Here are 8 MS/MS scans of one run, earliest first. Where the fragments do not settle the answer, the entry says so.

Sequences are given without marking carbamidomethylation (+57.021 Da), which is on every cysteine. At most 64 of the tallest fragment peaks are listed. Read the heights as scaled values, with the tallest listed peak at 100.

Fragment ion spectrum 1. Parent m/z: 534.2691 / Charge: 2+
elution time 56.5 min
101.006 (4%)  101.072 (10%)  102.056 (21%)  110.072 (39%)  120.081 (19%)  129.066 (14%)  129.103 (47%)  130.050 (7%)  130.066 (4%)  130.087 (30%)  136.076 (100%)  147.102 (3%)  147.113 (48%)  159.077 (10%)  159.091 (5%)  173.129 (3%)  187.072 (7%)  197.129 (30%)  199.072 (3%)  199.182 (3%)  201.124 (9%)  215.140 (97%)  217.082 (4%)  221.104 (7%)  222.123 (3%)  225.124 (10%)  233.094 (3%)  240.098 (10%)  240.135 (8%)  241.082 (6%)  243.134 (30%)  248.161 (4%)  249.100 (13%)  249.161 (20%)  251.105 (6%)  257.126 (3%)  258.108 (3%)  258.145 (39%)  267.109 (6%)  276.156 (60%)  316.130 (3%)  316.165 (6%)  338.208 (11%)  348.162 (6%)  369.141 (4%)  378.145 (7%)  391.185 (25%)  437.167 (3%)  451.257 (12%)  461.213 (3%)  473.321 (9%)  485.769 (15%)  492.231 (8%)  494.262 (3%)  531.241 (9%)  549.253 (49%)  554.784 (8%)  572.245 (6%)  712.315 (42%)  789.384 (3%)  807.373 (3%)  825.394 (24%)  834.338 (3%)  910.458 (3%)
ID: EILYGTN(deam)EK 0.99
PTMs: deamidation on N7 | Chemical formula: C47H74N10O18 | Intensity explained: 66% | Cleavages seen: 7 of 8
Marked peaks: 102.056 (a1), 129.103 (y1-H2O), 130.087 (y1-NH3), 136.076 (Imm-Y), 147.113 (y1), 159.077 (GT internal), 199.072 (TN(deam)-H2O internal), 215.140 (a2), 217.082 (TN(deam) internal), 225.124 (b2-H2O), 243.134 (b2), 258.145 (y2-H2O), 276.156 (y2), 338.208 (b3-H2O), 391.185 (y3), 437.167 (YGTN(deam) internal), 492.231 (y4), 531.241 (y5-H2O), 549.253 (y5), 712.315 (y6), 825.394 (y7)

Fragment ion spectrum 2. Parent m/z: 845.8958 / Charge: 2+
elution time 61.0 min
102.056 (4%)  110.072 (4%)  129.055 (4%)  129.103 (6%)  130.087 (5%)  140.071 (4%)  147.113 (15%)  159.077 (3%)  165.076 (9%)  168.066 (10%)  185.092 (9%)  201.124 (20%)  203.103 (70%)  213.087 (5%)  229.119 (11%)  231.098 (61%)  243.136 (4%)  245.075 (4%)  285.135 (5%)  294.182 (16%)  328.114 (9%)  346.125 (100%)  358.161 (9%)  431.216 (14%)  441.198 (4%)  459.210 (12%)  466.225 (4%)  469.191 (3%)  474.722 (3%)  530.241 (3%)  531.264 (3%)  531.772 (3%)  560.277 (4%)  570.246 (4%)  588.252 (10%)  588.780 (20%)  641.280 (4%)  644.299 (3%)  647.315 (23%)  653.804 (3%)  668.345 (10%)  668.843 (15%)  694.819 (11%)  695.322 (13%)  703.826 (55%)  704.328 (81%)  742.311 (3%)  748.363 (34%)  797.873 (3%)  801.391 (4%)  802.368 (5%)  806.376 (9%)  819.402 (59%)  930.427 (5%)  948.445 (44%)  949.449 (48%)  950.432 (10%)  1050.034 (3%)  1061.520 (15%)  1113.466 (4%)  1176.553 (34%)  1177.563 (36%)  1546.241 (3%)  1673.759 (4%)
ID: (ac)-NKTEDLEATSEHFK 0.90
PTMs: acetylation on the N-terminus | Chemical formula: C72H111N19O28 | Intensity explained: 67% | Cleavages seen: 10 of 13
Marked peaks: 102.056 (Imm-E), 110.072 (Imm-H), 129.103 (y1-H2O), 130.087 (y1-NH3), 147.113 (y1), 294.182 (y2), 328.114 (TED-H2O internal), 346.125 (TED internal), 358.161 (EDL internal), 459.210 (TEDL internal), 474.722 (y8++), 531.264 (y9++), 560.277 (y4), 588.780 (y10++), 644.299 (y11-H2O++), 647.315 (y5), 694.819 (y12-H2O++), 695.322 (y12-NH3++), 703.826 (y12++), 704.328 (y12++ isotope), 748.363 (y6), 801.391 (y7-H2O), 802.368 (y7-NH3), 819.402 (y7), 930.427 (y8-H2O), 948.445 (y8), 949.449 (y8 isotope), 1061.520 (y9), 1176.553 (y10), 1177.563 (y10 isotope)

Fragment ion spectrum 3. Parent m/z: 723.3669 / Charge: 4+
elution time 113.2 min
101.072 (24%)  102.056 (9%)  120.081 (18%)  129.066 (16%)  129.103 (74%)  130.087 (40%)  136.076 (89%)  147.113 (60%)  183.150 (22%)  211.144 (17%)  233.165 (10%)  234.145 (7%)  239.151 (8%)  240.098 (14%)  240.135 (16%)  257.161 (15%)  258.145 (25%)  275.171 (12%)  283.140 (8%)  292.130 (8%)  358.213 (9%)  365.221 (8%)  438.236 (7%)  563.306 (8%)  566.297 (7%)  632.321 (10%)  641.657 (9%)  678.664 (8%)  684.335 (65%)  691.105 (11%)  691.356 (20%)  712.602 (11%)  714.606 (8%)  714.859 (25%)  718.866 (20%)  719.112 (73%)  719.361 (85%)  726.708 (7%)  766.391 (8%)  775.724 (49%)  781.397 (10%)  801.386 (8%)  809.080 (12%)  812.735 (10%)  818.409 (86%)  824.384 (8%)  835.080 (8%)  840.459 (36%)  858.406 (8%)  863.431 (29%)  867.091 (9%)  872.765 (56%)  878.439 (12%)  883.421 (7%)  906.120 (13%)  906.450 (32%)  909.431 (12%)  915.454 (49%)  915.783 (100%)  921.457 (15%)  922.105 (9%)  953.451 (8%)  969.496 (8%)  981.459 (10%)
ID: EQLARLEERSSEFYRVTTEQYQK 0.90
PTMs: none | Chemical formula: C125H196N36O43 | Intensity explained: 74% | Cleavages seen: 10 of 22
Marked peaks: 101.072 (Imm-Q), 102.056 (a1), 120.081 (Imm-F), 129.103 (y1-H2O), 130.087 (y1-NH3), 136.076 (Imm-Y), 147.113 (y1), 240.098 (b2-H2O), 257.161 (y2-H2O), 258.145 (y2-NH3), 275.171 (y2), 292.130 (QY internal), 438.236 (y3), 563.306 (b9++), 566.297 (y4), 632.321 (b15+++), 684.335 (y16+++), 691.105 (y22++++), 691.356 (y22++++ isotope), 714.859 (b12++), 718.866 (p-H2O++++), 719.112 (p-NH3++++), 719.361 (p-NH3++++ isotope), 775.724 (b19+++), 818.409 (b20+++), 840.459 (b7), 872.765 (b21+++), 883.421 (y14++), 915.454 (b22+++), 915.783 (b22+++ isotope), 969.496 (b8)

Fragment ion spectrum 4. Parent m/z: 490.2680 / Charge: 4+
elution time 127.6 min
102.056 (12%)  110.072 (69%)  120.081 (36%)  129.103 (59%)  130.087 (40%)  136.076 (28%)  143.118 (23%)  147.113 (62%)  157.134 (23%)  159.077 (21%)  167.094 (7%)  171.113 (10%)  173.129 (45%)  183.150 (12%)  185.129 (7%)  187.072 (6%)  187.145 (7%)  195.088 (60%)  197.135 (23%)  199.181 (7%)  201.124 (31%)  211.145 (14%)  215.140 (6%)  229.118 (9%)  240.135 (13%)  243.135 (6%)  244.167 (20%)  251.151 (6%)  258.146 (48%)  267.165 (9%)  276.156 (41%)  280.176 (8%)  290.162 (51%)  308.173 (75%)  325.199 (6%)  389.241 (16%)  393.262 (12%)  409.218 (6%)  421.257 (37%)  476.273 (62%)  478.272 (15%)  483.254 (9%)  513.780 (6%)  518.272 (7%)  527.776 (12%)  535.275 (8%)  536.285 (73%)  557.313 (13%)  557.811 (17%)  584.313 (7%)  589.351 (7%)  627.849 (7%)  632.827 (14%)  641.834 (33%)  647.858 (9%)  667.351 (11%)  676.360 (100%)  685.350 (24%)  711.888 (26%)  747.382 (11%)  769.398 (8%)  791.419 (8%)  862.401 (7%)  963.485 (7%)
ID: HGLIN(deam)AGYRAIDSLSIEK 0.99
PTMs: deamidation on N5 | Chemical formula: C86H140N24O28 | Intensity explained: 84% | Cleavages seen: 14 of 17
Marked peaks: 102.056 (Imm-E), 110.072 (Imm-H), 129.103 (y1-H2O), 130.087 (y1-NH3), 136.076 (Imm-Y), 143.118 (GL-CO internal), 147.113 (y1), 157.134 (AI-CO internal), 159.077 (N(deam)A-CO internal), 167.094 (a2), 171.113 (GL internal), 173.129 (SL-CO internal), 185.129 (AI internal), 187.072 (N(deam)A internal), 195.088 (b2), 201.124 (SL internal), 215.140 (IE-CO internal), 229.118 (IN(deam) internal), 243.135 (IE internal), 258.146 (y2-H2O), 276.156 (y2), 280.176 (a3), 290.162 (b3-H2O), 308.173 (b3), 389.241 (y3), 393.262 (a4), 421.257 (b4), 476.273 (y4), 483.254 (b9-H2O++), 518.272 (b5-H2O), 527.776 (b10++), 536.285 (b5), 557.313 (y10-H2O++), 557.811 (y10-NH3++), 584.313 (b11++), 632.827 (b12-H2O++), 641.834 (b12++), 647.858 (y11++), 676.360 (y12++), 685.350 (b13++), 711.888 (y13++), 769.398 (y14++), 791.419 (y7)

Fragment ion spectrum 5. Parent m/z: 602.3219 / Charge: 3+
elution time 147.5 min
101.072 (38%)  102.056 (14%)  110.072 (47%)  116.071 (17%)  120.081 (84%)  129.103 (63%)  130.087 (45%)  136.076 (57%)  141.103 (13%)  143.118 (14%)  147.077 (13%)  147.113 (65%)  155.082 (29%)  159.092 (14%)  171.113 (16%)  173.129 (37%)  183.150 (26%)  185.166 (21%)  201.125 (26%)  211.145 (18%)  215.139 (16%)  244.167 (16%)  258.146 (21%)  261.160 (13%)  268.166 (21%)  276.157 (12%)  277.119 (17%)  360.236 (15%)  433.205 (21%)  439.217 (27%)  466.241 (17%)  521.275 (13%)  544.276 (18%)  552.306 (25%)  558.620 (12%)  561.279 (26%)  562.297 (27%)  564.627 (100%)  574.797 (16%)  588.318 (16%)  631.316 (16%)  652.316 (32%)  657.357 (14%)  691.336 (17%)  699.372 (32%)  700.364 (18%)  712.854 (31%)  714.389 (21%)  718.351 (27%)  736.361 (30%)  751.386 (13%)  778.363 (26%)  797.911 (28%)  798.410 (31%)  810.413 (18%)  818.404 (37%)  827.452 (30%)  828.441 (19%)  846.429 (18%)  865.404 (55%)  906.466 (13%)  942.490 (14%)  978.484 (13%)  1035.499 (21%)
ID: IPGIFELGISSQ(deam)SDRGK 0.99
PTMs: deamidation on Q12 | Chemical formula: C79H129N21O27 | Intensity explained: 50% | Cleavages seen: 13 of 16
Marked peaks: 102.056 (Imm-E), 120.081 (Imm-F), 129.103 (y1-H2O), 130.087 (y1-NH3), 147.113 (y1), 183.150 (a2), 211.145 (b2), 258.146 (GIS internal), 268.166 (b3), 360.236 (y3), 433.205 (y8++), 544.276 (y5-H2O), 562.297 (y5), 564.627 (y16+++), 574.797 (y11++), 657.357 (b6), 691.336 (y6), 712.854 (y13++), 778.363 (y7), 797.911 (y15++), 798.410 (y15++ isotope), 827.452 (b8), 846.429 (y16++), 865.404 (y8), 978.484 (y9), 1035.499 (y10)

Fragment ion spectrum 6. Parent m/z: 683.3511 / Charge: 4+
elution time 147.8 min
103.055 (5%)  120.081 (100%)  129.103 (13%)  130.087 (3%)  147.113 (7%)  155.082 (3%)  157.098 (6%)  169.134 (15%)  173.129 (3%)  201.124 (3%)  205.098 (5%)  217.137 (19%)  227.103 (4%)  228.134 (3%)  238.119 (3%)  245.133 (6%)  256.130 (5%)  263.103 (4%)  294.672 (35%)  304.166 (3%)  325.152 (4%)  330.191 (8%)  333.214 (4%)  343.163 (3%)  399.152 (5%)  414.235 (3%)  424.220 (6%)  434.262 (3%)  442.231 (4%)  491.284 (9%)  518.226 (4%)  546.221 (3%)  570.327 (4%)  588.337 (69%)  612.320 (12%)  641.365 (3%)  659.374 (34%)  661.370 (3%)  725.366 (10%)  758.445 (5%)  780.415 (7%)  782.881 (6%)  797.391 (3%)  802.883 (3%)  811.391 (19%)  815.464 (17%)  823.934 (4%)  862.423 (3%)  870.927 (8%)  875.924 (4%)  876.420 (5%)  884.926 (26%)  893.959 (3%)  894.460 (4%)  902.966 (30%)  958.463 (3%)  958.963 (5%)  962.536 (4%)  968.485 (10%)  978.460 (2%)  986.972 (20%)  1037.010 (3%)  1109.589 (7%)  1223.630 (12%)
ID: FDAQGHLRAINPEN(deam)GFFGVAPGTSVK 0.99
PTMs: deamidation on N14 | Chemical formula: C123H184N34O37 | Intensity explained: 78% | Cleavages seen: 15 of 25
Marked peaks: 120.081 (Imm-F), 129.103 (y1-H2O), 130.087 (y1-NH3), 147.113 (y1), 155.082 (PG internal), 157.098 (GV internal), 205.098 (GF internal), 227.103 (PE internal), 228.134 (IN internal), 238.119 (PGT-H2O internal), 256.130 (PGT internal), 263.103 (b2), 294.672 (y6++), 304.166 (FGV internal), 330.191 (y7++), 333.214 (y3), 343.163 (PGTS internal), 399.152 (PEN(deam)G internal), 434.262 (y4), 442.231 (PGTSV internal), 491.284 (y5), 546.221 (PEN(deam)GF internal), 570.327 (y6-H2O), 588.337 (y6), 612.320 (b11++), 641.365 (y7-H2O), 659.374 (y7), 725.366 (b13++), 758.445 (y8), 782.881 (b14++), 802.883 (b15-NH3++), 811.391 (b15++), 815.464 (y9), 875.924 (b16-H2O++), 876.420 (b16-NH3++), 884.926 (b16++), 894.460 (y18-H2O++), 958.463 (b17++), 958.963 (b17++ isotope), 962.536 (y10), 978.460 (b18-NH3++), 986.972 (b18++), 1109.589 (b10), 1223.630 (b11)

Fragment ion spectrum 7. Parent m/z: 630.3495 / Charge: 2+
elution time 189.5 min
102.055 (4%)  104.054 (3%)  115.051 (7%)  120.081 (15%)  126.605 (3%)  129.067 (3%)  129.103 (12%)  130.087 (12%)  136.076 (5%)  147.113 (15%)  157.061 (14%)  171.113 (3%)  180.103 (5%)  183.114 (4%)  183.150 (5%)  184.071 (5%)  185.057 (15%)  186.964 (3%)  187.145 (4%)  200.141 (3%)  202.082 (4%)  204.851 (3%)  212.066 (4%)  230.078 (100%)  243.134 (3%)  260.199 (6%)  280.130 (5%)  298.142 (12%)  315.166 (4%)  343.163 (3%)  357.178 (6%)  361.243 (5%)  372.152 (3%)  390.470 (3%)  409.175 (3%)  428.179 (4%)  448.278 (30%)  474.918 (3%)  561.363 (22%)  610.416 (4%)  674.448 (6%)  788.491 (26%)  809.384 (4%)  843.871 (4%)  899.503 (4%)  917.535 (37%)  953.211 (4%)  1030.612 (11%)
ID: NN(deam)IENLISTLK 0.60 or N(deam)NIENLISTLK 0.40
Marked peaks under the best match: 102.055 (Imm-E), 129.103 (y1-H2O), 130.087 (y1-NH3), 147.113 (y1), 202.082 (a2), 212.066 (b2-H2O), 230.078 (b2), 243.134 (IE internal), 260.199 (y2), 315.166 (a3), 343.163 (b3), 357.178 (IEN internal), 361.243 (y3), 448.278 (y4), 561.363 (y5), 674.448 (y6), 788.491 (y7), 917.535 (y8), 1030.612 (y9)

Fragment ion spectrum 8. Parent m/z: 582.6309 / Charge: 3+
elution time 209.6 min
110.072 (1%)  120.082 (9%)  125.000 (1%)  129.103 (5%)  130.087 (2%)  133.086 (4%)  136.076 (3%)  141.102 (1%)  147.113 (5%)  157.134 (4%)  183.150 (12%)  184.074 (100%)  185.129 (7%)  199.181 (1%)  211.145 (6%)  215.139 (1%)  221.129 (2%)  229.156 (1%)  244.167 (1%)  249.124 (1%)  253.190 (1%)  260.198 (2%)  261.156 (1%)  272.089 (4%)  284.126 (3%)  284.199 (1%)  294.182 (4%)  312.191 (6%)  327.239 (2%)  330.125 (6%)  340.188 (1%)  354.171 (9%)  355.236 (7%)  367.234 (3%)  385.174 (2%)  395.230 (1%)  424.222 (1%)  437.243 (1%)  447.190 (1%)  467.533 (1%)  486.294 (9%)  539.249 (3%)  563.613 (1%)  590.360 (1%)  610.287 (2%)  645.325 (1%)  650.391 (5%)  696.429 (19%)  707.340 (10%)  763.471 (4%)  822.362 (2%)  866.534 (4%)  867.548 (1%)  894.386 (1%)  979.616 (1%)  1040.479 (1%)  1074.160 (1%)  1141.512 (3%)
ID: (pyro)-QGLLPLTFADPADYNK 0.99
PTMs: cyclisation to pyroglutamate on the N-terminus | Chemical formula: C81H120N18O25 | Intensity explained: 21% | Cleavages seen: 10 of 15
Marked peaks: 120.082 (Imm-F), 129.103 (y1-H2O), 130.087 (y1-NH3), 136.076 (Imm-Y), 147.113 (y1), 261.156 (y2), 354.171 (y6++), 367.234 (a4), 395.230 (b4), 424.222 (y3), 539.249 (y4), 610.287 (y5), 707.340 (y6), 822.362 (y7), 1040.479 (y9), 1141.512 (y10)

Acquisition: Sample species: Homo sapiens. Proteins were digested with trypsin. The experiment used HCD for fragmentation.